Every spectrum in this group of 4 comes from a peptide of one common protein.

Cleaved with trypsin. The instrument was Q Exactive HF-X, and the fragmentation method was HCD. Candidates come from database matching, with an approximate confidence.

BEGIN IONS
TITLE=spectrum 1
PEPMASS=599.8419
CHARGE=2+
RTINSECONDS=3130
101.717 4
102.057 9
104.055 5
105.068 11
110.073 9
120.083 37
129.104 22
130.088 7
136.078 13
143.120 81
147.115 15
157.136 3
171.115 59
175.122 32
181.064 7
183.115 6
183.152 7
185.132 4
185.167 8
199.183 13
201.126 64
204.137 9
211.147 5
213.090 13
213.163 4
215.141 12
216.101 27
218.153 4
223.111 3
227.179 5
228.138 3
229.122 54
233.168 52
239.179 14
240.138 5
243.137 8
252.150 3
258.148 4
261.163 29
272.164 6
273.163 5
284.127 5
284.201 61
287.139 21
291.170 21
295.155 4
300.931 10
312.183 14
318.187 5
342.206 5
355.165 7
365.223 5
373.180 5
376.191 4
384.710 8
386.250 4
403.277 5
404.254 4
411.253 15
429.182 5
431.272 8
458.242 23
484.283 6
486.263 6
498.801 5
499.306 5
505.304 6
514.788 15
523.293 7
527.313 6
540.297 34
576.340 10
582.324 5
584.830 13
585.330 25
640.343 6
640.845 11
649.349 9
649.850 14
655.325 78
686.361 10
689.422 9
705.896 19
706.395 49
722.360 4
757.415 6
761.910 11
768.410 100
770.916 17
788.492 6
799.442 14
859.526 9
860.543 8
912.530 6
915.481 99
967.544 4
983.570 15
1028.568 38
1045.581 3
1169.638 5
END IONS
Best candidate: GILFLDEVHR
Estimated probability: 0.99
Peak identities:
immonium E 102.057
immonium H 110.073
immonium F 120.083
a2 143.120
b2 171.115
y1 175.122
int. IL-CO 199.183
int. LD-CO 201.126
int. IL 227.179
int. LD 229.122
int. LF-CO 233.168
int. LF 261.163
b3 284.201
y2-NH3 295.155
y2 312.183
int. FLD 376.191
y6^2 384.710
a4 403.277
y3 411.253
b4 431.272
y7^2 458.242
y8^2 514.788
y4 540.297
y5 655.325
y6 768.410
y7 915.481
y8 1028.568

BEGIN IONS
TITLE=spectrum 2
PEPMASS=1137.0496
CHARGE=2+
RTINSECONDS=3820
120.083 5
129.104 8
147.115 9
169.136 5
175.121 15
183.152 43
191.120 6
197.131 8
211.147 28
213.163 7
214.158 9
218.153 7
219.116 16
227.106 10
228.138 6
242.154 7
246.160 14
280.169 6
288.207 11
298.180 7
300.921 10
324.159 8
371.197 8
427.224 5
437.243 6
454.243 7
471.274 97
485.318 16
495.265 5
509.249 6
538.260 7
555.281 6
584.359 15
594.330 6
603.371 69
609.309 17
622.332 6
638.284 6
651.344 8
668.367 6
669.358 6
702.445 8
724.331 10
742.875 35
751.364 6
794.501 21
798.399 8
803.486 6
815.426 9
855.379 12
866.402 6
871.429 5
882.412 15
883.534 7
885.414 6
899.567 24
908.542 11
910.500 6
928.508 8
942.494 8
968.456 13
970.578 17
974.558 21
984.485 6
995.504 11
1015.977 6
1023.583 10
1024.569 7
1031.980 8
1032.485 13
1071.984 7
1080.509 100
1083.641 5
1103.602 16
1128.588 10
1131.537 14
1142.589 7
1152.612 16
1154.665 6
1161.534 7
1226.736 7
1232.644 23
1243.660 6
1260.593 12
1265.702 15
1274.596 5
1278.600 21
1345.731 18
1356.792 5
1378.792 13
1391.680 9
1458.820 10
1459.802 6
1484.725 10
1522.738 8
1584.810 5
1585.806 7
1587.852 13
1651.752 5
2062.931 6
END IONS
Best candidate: LPPEGQEMIFYLMDNGGYAK
Estimated probability: 0.99
Peak identities:
immonium F 120.083
y1-H2O 129.104
y1 147.115
a2 183.152
b2 211.147
y2 218.153
int. PPE 324.159
b4 437.243
y5 495.265
a6 594.330
y6 609.309
b6 622.332
int. PPEGQE 638.284
y7 724.331
b7 751.364
y8 855.379
b8 882.412
y9 968.456
b9 995.504
y18^2 1031.980
y18^2 M+1 1032.485
y19-NH3^2 1071.984
y19^2 1080.509
y10 1131.537
b10 1142.589
y11-H2O 1260.593
y11 1278.600
y12 1391.680
y13 1522.738
y14 1651.752
y18 2062.931

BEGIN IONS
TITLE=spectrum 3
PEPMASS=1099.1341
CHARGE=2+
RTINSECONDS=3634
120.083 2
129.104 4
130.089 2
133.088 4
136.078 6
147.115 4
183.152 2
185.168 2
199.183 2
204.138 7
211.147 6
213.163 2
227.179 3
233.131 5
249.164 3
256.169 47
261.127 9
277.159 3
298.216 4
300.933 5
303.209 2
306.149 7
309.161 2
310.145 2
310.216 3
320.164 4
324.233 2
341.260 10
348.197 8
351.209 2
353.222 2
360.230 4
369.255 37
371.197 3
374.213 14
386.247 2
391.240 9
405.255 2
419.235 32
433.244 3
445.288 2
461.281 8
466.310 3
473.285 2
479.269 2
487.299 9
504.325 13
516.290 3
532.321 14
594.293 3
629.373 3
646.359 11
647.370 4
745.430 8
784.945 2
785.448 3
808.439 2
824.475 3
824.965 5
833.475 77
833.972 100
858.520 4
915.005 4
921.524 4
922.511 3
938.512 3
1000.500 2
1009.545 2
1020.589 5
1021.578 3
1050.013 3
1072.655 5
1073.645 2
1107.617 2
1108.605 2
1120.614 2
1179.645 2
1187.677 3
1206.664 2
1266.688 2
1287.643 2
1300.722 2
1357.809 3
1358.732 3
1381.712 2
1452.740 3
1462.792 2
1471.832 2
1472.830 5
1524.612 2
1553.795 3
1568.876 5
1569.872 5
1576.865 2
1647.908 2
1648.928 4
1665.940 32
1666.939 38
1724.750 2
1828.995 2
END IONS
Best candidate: AAILYPPNGLDTLIVGQTGVGK
Estimated probability: 0.99
Peak identities:
y1-H2O 129.104
y1-NH3 130.089
immonium Y 136.078
y1 147.115
int. IV-CO 185.168
int. IL-CO 199.183
y2 204.138
int. IV 213.163
int. IL 227.179
int. YP-CO 233.131
int. LY-CO 249.164
b3 256.169
int. YP 261.127
int. LY 277.159
int. AIL 298.216
y3 303.209
int. PPN 309.161
a4 341.260
y4 360.230
b4 369.255
int. LYP 374.213
y5 461.281
int. PPNGL 479.269
int. ILYP 487.299
a5 504.325
b5 532.321
int. PPNGLD 594.293
b6 629.373
y7 646.359
y8 745.430
y16^2 784.945
y16^2 M+1 785.448
y17-H2O^2 824.475
y17-NH3^2 824.965
y17^2 833.475
y17^2 M+1 833.972
y9 858.520
y18^2 915.005
y11 1072.655
y12 1187.677
y15 1471.832
y16 1568.876
y16 M+1 1569.872
y17-H2O 1647.908
y17-NH3 1648.928
y17 1665.940
y17 M+1 1666.939
y18 1828.995

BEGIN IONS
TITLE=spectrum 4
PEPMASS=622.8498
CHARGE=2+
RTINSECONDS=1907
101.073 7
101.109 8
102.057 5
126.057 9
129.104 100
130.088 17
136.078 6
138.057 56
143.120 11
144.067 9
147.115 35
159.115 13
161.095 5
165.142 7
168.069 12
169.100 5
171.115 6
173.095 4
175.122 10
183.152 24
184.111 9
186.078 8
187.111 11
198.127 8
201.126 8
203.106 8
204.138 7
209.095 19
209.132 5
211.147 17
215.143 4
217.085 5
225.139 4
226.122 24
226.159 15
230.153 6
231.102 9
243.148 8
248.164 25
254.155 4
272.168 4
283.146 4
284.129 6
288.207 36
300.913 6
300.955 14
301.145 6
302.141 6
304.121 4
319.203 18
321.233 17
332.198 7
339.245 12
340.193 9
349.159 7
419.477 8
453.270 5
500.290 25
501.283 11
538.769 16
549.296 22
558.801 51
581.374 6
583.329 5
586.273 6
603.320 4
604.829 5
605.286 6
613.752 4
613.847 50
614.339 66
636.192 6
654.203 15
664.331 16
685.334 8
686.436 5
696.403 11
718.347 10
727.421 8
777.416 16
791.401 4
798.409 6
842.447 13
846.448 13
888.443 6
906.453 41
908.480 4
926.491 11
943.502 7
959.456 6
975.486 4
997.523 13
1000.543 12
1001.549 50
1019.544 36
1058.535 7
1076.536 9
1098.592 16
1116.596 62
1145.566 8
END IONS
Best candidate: KPIEIDTEATK
Estimated probability: 0.99
Peak identities:
a1 101.109
immonium E 102.057
y1-H2O 129.104
y1-NH3 130.088
y1 147.115
b2-NH3 209.132
b2 226.159
y2-H2O 230.153
y2 248.164
int. TEA-H2O 284.129
int. TEA 302.141
y3 319.203
b3-H2O 321.233
b3 339.245
b6-NH3^2 340.193
y5 549.296
y10^2 558.801
b5 581.374
precursor-H2O^2 613.847
precursor-NH3^2 614.339
y6 664.331
b6 696.403
y7 777.416
y8-H2O 888.443
y8 906.453
b8-H2O 908.480
b8 926.491
y9 1019.544
b10 1098.592
y10 1116.596

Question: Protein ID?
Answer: Putative transcriptional regulator (NifA/NtrC family), LevR (BTBSAS_40058, A0A1D2KTN0, Brochothrix thermosphacta).

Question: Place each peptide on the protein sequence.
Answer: AAILYPPNGLDTLIVGQTGVGK (129-150), GILFLDEVHR (217-226), LPPEGQEMIFYLMDNGGYAK (227-246), KPIEIDTEATK (314-324).

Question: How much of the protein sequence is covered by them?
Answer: They cover 7% of the protein, 63 of its 943 residues.